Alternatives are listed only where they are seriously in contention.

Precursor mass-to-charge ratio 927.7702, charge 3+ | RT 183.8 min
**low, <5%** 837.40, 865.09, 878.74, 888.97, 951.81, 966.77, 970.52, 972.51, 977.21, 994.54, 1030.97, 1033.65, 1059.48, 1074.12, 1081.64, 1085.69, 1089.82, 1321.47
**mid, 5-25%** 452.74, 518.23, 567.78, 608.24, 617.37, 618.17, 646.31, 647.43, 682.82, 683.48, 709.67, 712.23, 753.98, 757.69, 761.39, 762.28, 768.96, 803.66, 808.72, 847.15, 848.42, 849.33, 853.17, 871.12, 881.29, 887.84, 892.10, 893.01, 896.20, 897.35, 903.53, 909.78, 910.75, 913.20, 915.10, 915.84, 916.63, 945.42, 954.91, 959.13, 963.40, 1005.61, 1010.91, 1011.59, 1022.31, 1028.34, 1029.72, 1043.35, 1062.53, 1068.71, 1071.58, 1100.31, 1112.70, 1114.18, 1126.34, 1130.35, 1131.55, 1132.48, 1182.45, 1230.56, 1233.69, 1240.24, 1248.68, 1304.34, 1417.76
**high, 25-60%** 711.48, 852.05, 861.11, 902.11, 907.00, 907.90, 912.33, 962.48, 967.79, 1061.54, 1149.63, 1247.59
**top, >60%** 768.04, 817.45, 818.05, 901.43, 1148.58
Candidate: (tmt)-YMN(deam)GHSDVVMGLVSVNSDDLNER
Reliability: fairly high, 90%
PTMs: a TMT 6/10/11-plex tag on the N-terminus and deamidation on N3
Chemical formula: C113[13C]4H186N31[15N]O42S2
Mass error: -2.2 ppm
Bond coverage: 14 of 22
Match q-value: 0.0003
Species: Rattus norvegicus
Measured neutral mass: 2780.289 Da
Order not fixed by the main ion series: Y1-D7, N21-R23
Peak labels: b(12)^2+ at 768.04, b(13)^2+ at 817.45, b(15)-H2O^2+ at 901.43, y(10) at 1148.58, b(11)^2+ at 711.48, y(8) at 962.48, b(14)-H2O^2+ at 852.05, b(14)^2+ at 861.11, y(11) at 1247.59, y(10) M+1 at 1149.63, b(16)^2+ at 967.79, y(9) at 1061.54, b(20)^2+ at 1182.45, b(9)^2+ at 617.37, b(8)^2+ at 567.78, y(7) at 848.42, y(8) M+1 at 963.40, b(18)^2+ at 1068.71, b(19)^2+ at 1126.34, y(9) M+1 at 1062.53, y(11) M+1 at 1248.68, b(17)^2+ at 1010.91, b(15)^2+ at 910.75, y(8)-NH3 at 945.42, y(6) at 761.39, y(10)-NH3 at 1131.55, b(10)^2+ at 682.82, b(7)^2+ at 518.23, y(13) at 1417.76, y(5) at 646.31, b(9) at 1233.69, y(6) M+1 at 762.28, y(10)-NH3 M+1 at 1132.48, y(7) M+1 at 849.33

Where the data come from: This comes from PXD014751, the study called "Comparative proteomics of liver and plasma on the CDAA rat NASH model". The sample was obtained from Rattus norvegicus. Sample details: strain: Han Wistar (RjHan:WI); time: 12 weeks on diet; diet: CDAA and CSAA animals mixed in one TMT plex. Proteins were cut into peptides with trypsin. Spectra were acquired by CID fragmentation; the instrument was Orbitrap Fusion Lumos. Fragment tolerance: 0.5 m/z.